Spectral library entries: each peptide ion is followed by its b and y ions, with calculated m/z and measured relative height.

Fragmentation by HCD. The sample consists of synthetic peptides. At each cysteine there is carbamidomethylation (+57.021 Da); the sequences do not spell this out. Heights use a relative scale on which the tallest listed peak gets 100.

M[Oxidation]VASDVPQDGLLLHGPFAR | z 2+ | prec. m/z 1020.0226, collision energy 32
m=1420.7695 i=100 y13, m=1195.6582 i=9 y11, m=1080.6312 i=57 y10, m=910.5258 i=9 y8, m=797.4417 i=32 y7, m=710.8884 i=43 y13^2
m=684.3576 i=48 y6, m=619.2756 i=8 b6, m=547.2987 i=63 y5, m=520.2072 i=57 b5, m=490.2773 i=8 y4, m=318.1482 i=75 b3
m=247.1111 i=72 b2, m=175.1190 i=20 y1

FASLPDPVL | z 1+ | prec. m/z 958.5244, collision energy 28
m=827.4298 i=4 b8, m=740.4189 i=3 y7, m=728.3614 i=1 b7, m=653.3868 i=8 y6, m=631.3086 i=7 b6, m=540.3028 i=100 y5
m=516.2817 i=1 b5, m=443.2500 i=6 y4, m=419.2289 i=7 b4, m=328.2231 i=58 y3, m=306.1448 i=15 b3, m=231.1703 i=1 y2
m=219.1128 i=5 b2, m=132.1019 i=1 y1

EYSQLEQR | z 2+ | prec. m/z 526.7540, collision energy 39
m=923.4581 i=3 y7, m=760.3948 i=83 y6, m=673.3628 i=22 y5, m=621.2878 i=1 b5, m=545.3042 i=77 y4, m=432.2201 i=60 y3
m=337.1850 i=1 y5^2, m=303.1775 i=100 y2, m=293.1132 i=7 b2, m=273.1557 i=1 y4^2, m=175.1190 i=46 y1

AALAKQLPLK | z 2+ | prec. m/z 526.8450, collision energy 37
m=910.6084 i=10 y8, m=797.5244 i=55 y7, m=726.4872 i=41 y6, m=696.4403 i=25 b7, m=598.3923 i=14 y5, m=583.3562 i=22 b6
m=491.3264 i=20 y9^2, m=470.3337 i=20 y4, m=455.8078 i=31 y8^2, m=399.2658 i=14 y7^2, m=363.7473 i=6 y6^2, m=357.2496 i=67 y3
m=327.2027 i=11 b4, m=260.1969 i=21 y2, m=256.1656 i=31 b3, m=147.1128 i=100 y1, m=143.0815 i=34 b2

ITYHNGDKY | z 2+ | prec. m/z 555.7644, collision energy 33
m=997.4374 i=74 y8, m=896.3897 i=88 y7, m=801.3526 i=33 b7, m=733.3264 i=77 y6, m=596.2675 i=62 y5, m=499.2223 i=41 y8^2
m=482.2245 i=13 y4, m=448.6985 i=45 y7^2, m=367.1668 i=35 y6^2, m=310.1761 i=36 y2, m=215.1390 i=39 b2, m=182.0812 i=100 y1

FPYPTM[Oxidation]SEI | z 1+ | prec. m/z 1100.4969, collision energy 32
m=953.4285 i=14 y8, m=856.3757 i=16 y7, m=753.3276 i=13 b6, m=693.3124 i=100 y6, m=596.2596 i=15 y5, m=408.1918 i=33 b3
m=245.1284 i=69 b2

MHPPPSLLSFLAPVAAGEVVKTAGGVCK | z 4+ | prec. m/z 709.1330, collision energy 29
m=1346.7097 i=2 y14, m=1291.6868 i=3 b12, m=1275.6726 i=2 y13, m=1220.6497 i=2 b11, m=1204.6354 i=3 y12, m=1107.5656 i=6 b10
m=1018.5714 i=2 y10, m=981.0298 i=5 y20^2, m=960.4971 i=5 b9, m=937.5139 i=6 y19^2, m=919.5030 i=4 y9, m=908.4767 i=2 b18^2
m=873.4651 i=5 b8, m=863.9797 i=16 y18^2, m=855.8085 i=3 y26^3, m=823.4576 i=2 y25^3, m=820.4346 i=4 y8, m=807.4376 i=39 y17^2
m=771.9191 i=100 y16^2, m=760.3810 i=9 b7, m=748.4134 i=1 b22^3, m=744.4076 i=1 b14^2, m=723.3927 i=7 y15^2, m=694.8734 i=1 b13^2
m=673.8585 i=15 y14^2, m=654.3557 i=1 y20^3, m=646.3470 i=3 b12^2, m=638.3399 i=5 y13^2, m=625.3450 i=1 y19^3, m=610.8284 i=7 b11^2
m=602.8214 i=3 y12^2, m=591.2919 i=2 y6, m=574.3106 i=1 y11^2, m=554.2864 i=6 b10^2, m=538.6275 i=5 y17^3, m=520.2548 i=2 y5
m=514.9485 i=25 y16^3, m=480.7522 i=7 b9^2, m=463.2333 i=1 y4, m=437.2362 i=5 b8^2, m=406.2119 i=1 y3, m=380.6942 i=2 b7^2
m=307.1435 i=5 y2, m=269.1067 i=10 b2, m=147.1128 i=3 y1

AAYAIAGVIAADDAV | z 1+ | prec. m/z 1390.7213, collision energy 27
m=901.5142 i=27 b10, m=830.4771 i=30 b9, m=717.3930 i=100 b8, m=674.3356 i=13 y7, m=618.3246 i=40 b7, m=561.3031 i=29 b6
m=490.2660 i=28 b5, m=377.1819 i=24 b4, m=306.1448 i=12 b3

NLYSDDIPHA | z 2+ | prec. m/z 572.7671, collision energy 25
m=917.4000 i=100 y8, m=821.3676 i=1 b7, m=754.3366 i=60 y7, m=708.2835 i=1 b6, m=667.3046 i=9 y6, m=593.2566 i=1 b5
m=552.2776 i=5 y5, m=515.7457 i=2 y9^2, m=459.2036 i=7 y8^2, m=437.2507 i=4 y4, m=391.1976 i=20 b3, m=324.1666 i=39 y3
m=228.1343 i=39 b2, m=227.1139 i=2 y2

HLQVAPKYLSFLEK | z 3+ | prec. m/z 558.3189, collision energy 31
m=1294.7406 i=2 y11, m=1195.6721 i=3 y10, m=1124.6350 i=16 y9, m=1050.6095 i=2 b9, m=1027.5823 i=9 y8, m=937.5254 i=1 b8
m=899.4873 i=51 y7, m=774.4621 i=9 b7, m=768.4453 i=24 y13^2, m=763.9219 i=3 b13^2, m=736.4240 i=40 y6, m=711.9032 i=18 y12^2
m=699.4006 i=3 b12^2, m=647.8739 i=3 y11^2, m=646.3671 i=4 b6, m=642.8586 i=6 b11^2, m=623.3399 i=37 y5, m=598.3397 i=6 y10^2
m=569.3244 i=3 b10^2, m=562.8212 i=33 y9^2, m=549.3143 i=100 b5, m=536.3079 i=8 y4, m=525.8083 i=6 b9^2, m=514.2947 i=4 y8^2
m=478.2773 i=45 b4, m=469.2664 i=14 b8^2, m=450.2473 i=4 y7^2, m=389.2395 i=8 y3, m=387.7347 i=2 b7^2, m=379.2088 i=19 b3
m=323.6872 i=2 b6^2, m=276.1554 i=16 y2, m=275.1608 i=8 b5^2, m=251.1503 i=46 b2, m=239.6423 i=2 b4^2, m=147.1128 i=25 y1

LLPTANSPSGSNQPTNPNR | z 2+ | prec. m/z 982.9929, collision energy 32
m=1738.8103 i=10 y17, m=1641.7576 i=8 y16, m=1540.7098 i=13 y15, m=1469.6727 i=29 y14, m=1355.6299 i=32 y13, m=1268.5978 i=100 y12
m=1171.5450 i=12 y11, m=1084.5131 i=14 y10, m=1027.4916 i=7 y9, m=940.4595 i=8 y8, m=926.4508 i=4 y18^2, m=869.9088 i=70 y17^2
m=826.4166 i=8 y7, m=770.8586 i=4 y15^2, m=698.3580 i=57 y6, m=678.3185 i=5 y13^2, m=634.8026 i=12 y12^2, m=601.3052 i=2 y5
m=500.2576 i=11 y4, m=496.3130 i=3 b5, m=386.2146 i=44 y3, m=289.1619 i=1 y2, m=227.1754 i=6 b2, m=175.1190 i=5 y1

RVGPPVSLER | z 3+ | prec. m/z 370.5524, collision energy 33
m=700.3988 i=5 y6, m=693.4042 i=1 b7, m=606.3722 i=1 b6, m=603.3461 i=7 y5, m=507.3038 i=2 b5, m=504.2776 i=41 y4
m=417.2456 i=5 y3, m=410.2510 i=15 b4, m=313.1983 i=100 b3, m=304.1616 i=6 y2, m=256.1768 i=1 b2, m=254.1555 i=2 b5^2
m=205.6292 i=4 b4^2, m=175.1190 i=25 y1